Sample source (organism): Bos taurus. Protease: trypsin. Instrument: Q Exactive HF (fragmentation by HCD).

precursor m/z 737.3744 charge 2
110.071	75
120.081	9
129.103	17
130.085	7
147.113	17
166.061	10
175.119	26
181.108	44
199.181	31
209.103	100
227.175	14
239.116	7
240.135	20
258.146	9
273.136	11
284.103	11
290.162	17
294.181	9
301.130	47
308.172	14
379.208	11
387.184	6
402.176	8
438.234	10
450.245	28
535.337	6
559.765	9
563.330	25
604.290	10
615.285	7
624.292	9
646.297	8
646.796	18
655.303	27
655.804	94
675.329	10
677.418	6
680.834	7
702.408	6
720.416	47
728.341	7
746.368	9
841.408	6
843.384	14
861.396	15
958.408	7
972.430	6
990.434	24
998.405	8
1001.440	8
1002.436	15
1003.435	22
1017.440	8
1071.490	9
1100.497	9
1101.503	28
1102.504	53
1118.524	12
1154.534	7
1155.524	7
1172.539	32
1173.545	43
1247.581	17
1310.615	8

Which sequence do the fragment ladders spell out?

The neutral mass is 1472.734 Da for the 2+ precursor at m/z 737.3744.

The y series goes from the C-terminus, and its starting value is water plus a proton (19.018):
y1 147.113: +128.095 = K
y? 604.290: +457.177 = residues left unassigned
y? 675.329: +71.039 = A
y? 746.368: +71.039 = A
y? 861.396: +115.028 = D
y? 990.434: +129.038 = E
y? 1118.524: +128.090 = K
y? 1247.581: +129.057 = E
From the last y ion to the whole peptide (MH+): 226.16 = tentatively L/I + L/I

Result: {226.16}EKEDAA{457.177}K, incomplete where a mass is shown.

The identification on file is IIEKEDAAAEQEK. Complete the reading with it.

226.16 = II (calculated 226.168)
457.177 = AEQE (calculated 457.181)
Its calculated mass is 1472.736 Da, and the precursor gives 1472.734.

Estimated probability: 0.99
Fragment ions: 655.804 [b12-NH3 2+]; 199.181 [a2]; 1101.503 [y10-NH3]; 990.434 [y9]; 147.113 [y1]; 1247.581 [y11]; 129.103 [y1-H2O]; 861.396 [y8]; 843.384 [y8-H2O]; 227.175 [b2]; 1118.524 [y10]; 604.290 [y5]; 675.329 [y6]; 624.292 [y11 2+]; 258.146 [y2-H2O]; 559.765 [y10 2+]; 746.368 [y7]; 1310.615 [b12-NH3]; 680.834 [y12 2+]; 130.085 [y1-NH3]; 615.285 [y11-H2O 2+]; 972.430 [y9-H2O]; 387.184 [y3-NH3]